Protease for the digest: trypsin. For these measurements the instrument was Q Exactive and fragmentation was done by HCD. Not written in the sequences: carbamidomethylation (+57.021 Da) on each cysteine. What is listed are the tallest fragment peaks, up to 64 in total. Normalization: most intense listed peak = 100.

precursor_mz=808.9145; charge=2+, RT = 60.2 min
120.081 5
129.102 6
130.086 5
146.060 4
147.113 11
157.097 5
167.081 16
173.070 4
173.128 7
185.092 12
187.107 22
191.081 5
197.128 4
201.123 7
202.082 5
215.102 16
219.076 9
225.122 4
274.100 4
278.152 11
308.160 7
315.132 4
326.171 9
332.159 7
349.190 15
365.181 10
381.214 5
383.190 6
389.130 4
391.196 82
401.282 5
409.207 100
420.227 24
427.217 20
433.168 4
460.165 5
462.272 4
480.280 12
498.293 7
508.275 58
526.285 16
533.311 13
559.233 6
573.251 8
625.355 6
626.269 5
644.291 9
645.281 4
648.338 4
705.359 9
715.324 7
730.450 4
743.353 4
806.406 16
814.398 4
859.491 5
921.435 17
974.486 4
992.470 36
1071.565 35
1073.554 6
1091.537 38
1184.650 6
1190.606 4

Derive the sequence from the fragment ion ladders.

The precursor sits at m/z 808.9145 with charge 2+, so the neutral mass is 1615.814 Da.

y ladder (C-terminus first), start = water + proton (19.018):
y1 147.113: +128.095 = K
y2 278.152: +131.039 = M
y3 349.190: +71.038 = A
y4 420.227: +71.037 = A
y5 533.311: +113.084 = L/I
y6 648.338: +115.027 = D
y7 705.359: +57.021 = G
y8 806.406: +101.047 = T
y9 921.435: +115.029 = D
y10 992.470: +71.035 = A
y11 1091.537: +99.067 = V
y12 1190.606: +99.069 = V
Gap from the last y ion to MH+: 426.22 = a gap that this step does not resolve

Here is the b series, read from the N-terminus and starting from a proton (1.007):
b 225.122: +224.115 = a gap that this step does not resolve
b 326.171: +101.049 = T
b 427.217: +101.046 = T
b 526.285: +99.068 = V
b 625.355: +99.070 = V

So far the sequence reads [gap 224.115]TTVVADTGDLAAMK, with masses in place of the unread parts. L stands for leucine or isoleucine, which have the same mass.

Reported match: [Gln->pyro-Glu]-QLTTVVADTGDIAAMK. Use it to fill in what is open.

224.115 Da is [Gln->pyro-Glu]-QL, whose residues add up to 224.116.
Peptide mass: 1615.813 Da (calculated).

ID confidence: near certain, 99%
Ions assigned: 147.113 (y(1) +K) | 278.152 (y(2) +M) | 349.190 (y(3) +A) | 420.227 (y(4) +A) | 533.311 (y(5) +I) | 648.338 (y(6) +D) | 705.359 (y(7) +G) | 806.406 (y(8) +T) | 921.435 (y(9) +D) | 992.470 (y(10) +A) | 1091.537 (y(11) +V) | 1190.606 (y(12) +V) | 225.122 (b(2) +[Gln->pyro-Glu]-QL) | 326.171 (b(3) +T) | 427.217 (b(4) +T) | 526.285 (b(5) +V) | 625.355 (b(6) +V) | 129.102 (y(1)-H2O) | 130.086 (y(1)-NH3) | 308.160 (b(3)-H2O) | 409.207 (b(4)-H2O) | 508.275 (b(5)-H2O) | 197.128 (a(2)) | 498.293 (a(5)) | 173.128 (int. TV-CO) | 201.123 (int. TV) | 274.100 (int. DTG) | 389.130 (int. DTGD)